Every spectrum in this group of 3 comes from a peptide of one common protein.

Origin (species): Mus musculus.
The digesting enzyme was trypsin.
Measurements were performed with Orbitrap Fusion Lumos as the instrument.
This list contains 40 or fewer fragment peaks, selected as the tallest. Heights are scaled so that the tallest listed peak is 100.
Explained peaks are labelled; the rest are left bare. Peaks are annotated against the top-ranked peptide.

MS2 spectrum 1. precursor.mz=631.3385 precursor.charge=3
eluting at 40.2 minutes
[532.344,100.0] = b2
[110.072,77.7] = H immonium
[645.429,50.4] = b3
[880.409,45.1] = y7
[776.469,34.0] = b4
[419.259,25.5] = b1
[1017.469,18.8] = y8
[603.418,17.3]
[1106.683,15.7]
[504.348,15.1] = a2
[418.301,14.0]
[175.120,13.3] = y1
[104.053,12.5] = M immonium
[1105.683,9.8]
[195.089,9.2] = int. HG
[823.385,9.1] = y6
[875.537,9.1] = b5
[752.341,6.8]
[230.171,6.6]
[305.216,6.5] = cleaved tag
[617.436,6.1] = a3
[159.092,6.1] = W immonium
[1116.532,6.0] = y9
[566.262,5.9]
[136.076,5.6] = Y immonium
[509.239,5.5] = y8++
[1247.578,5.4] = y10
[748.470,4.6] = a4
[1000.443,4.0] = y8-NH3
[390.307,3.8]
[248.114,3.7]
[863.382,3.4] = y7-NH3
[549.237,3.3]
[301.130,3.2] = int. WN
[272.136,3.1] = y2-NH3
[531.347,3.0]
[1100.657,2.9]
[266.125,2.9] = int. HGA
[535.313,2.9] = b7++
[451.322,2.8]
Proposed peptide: (+304.21)-NLLMVHGAWNYNR
Confidence in the match: 0.99

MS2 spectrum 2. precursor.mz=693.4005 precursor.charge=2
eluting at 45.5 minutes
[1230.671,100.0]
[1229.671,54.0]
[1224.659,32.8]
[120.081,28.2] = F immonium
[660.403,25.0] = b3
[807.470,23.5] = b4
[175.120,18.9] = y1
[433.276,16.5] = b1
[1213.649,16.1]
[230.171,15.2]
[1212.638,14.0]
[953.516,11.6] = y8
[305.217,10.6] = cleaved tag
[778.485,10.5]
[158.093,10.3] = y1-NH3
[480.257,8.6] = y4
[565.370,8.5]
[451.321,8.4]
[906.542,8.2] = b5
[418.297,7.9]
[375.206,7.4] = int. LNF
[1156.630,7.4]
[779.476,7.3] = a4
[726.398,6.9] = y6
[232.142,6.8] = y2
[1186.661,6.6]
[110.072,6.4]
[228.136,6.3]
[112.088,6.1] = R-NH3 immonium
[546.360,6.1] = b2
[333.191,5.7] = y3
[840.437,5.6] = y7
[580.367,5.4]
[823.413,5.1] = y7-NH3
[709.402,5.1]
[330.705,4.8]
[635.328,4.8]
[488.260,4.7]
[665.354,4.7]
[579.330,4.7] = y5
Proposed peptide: (+304.21)-QLNFVFTGR
Confidence in the match: 0.99

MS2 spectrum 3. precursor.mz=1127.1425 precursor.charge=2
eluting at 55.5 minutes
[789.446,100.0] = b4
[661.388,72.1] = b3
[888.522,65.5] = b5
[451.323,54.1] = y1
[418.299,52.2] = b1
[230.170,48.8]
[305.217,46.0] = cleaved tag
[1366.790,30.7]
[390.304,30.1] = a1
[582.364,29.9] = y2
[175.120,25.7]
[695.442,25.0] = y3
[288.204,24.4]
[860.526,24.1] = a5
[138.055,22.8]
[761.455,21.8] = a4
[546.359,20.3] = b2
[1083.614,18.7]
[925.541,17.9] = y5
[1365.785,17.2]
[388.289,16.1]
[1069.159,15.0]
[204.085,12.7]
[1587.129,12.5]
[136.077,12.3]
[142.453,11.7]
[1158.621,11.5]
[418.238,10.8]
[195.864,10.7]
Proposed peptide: (+304.21)-LQDQVPETIETLMK(+304.21)
Confidence in the match: 0.99

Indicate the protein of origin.
Phospholipid-transporting ATPase IA (Atp8a1, P70704).

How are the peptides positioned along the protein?
QLNFVFTGR (517-525), LQDQVPETIETLMK (663-676), NLLMVHGAWNYNR (842-854).

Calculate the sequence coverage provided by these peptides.
They account for 36 of the protein's 1164 residues (3%).